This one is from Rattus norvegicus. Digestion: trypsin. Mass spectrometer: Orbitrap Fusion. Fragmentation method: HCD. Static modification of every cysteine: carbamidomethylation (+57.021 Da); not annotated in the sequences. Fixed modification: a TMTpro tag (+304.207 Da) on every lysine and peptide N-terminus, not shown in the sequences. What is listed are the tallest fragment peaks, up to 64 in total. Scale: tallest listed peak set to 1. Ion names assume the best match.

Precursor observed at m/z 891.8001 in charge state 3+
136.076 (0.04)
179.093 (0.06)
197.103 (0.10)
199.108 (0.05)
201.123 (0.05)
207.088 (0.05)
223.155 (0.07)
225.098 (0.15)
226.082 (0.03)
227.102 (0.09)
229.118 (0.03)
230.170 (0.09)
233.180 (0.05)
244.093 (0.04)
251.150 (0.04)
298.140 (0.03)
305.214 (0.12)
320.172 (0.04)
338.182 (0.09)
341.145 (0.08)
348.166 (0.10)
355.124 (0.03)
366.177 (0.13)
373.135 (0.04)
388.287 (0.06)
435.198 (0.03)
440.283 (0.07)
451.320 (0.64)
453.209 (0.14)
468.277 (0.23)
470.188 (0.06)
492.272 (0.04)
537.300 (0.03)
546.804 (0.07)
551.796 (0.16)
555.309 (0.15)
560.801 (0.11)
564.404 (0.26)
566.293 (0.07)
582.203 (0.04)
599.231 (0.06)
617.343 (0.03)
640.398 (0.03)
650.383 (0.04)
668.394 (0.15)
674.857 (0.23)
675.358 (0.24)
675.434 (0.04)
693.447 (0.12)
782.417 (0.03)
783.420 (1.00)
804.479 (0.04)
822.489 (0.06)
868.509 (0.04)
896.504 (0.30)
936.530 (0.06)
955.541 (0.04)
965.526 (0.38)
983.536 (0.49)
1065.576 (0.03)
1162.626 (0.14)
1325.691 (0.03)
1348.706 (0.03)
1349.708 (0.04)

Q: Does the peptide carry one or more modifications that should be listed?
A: Nope.

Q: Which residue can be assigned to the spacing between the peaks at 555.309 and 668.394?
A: They sit 113.085 apart, and that matches leucine or isoleucine (L/I) (residue mass 113.084).

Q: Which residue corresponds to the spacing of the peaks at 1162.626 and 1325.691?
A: Gap 163.065: tyrosine (Y), residue mass 163.063.

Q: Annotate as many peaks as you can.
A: 451.320 [y1 +K] | 564.404 [y2 +I] | 693.447 [y3 +E] | 822.489 [y4 +E] | 936.530 [y5 +N] | 1065.576 [y6 +E] | 1162.626 [y7 +P] | 1325.691 [y8 +Y] | 468.277 [b1 +Y] | 555.309 [b2 +S] | 668.394 [b3 +L] | 783.420 [b4 +D] | 896.504 [b5 +I] | 983.536 [b6 +S] | 560.801 [b7 2+ +H] | 617.343 [b8 2+ +I] | 1348.706 [b9 +D] | 674.857 [b9 2+] | 675.434 [y3-H2O] | 804.479 [y4-H2O] | 537.300 [b2-H2O] | 650.383 [b3-H2O] | 965.526 [b6-H2O] | 551.796 [b7-H2O 2+] | 440.283 [a1] | 640.398 [a3] | 868.509 [a5] | 955.541 [a6] | 197.103 [int(SH-CO)] | 199.108 [int(PE-CO)] | 201.123 [int(SL)] | 207.088 [int(SH-H2O)] | 223.155 [int(HI-CO)] | 225.098 [int(SH)] | 226.082 [int(EN-H2O)] | 227.102 [int(PE)] | 229.118 [int(LD)] | 244.093 [int(EN)] | 251.150 [int(HI)] | 320.172 [int(ISH-H2O)] | 338.182 [int(ISH)] | 341.145 [int(PEN)] | 355.124 [int(ENE-H2O)] | 366.177 [int(HID)] | 373.135 [int(ENE)] | 453.209 [int(DISH)] | 470.188 [int(PENE)] | 599.231 [int(PENEE)] | 136.076 [Y immonium] | 305.214 [intact tag] | 675.358 [b9 2+ isotope] | 1349.708 [b9 isotope]

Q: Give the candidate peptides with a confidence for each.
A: YSLDISHIDYPENEEIK, probability 0.99

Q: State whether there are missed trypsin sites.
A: No site was missed.